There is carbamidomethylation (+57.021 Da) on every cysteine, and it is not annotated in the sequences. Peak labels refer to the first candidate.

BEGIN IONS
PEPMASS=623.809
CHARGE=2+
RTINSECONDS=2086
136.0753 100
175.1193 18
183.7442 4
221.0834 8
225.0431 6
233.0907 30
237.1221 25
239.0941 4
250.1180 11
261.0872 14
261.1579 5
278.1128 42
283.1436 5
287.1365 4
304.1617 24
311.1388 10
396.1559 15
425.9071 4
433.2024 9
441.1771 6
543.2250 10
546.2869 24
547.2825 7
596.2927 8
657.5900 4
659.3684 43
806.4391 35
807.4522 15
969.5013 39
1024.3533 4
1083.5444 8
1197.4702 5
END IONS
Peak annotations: 175.1193: y1, 304.1617: y2, 433.2024: y3, 546.2869: y4, 659.3684: y5, 806.4391: y6, 969.5013: y7, 1083.5444: y8, 278.1128: b2, 441.1771: b3, 287.1365: y2-17, 261.0872: b2-17, 250.1180: a2, 261.1579: int. FL, 283.1436: int. YF-28, 311.1388: int. YF, 136.0753: imm(Y)
Peptide candidates:
1. YNYFLIEER, probability 0.99
Theoretical neutral mass: 1245.6030 Da
Neutral mass: 1245.603 Da
Residues whose order the peaks leave open: none

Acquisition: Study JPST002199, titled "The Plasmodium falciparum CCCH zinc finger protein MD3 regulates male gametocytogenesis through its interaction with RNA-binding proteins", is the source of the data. Recorded for this sample: organism: Plasmodium falciparum. The proteins underwent trypsin digestion. Fragmentation mode: HCD.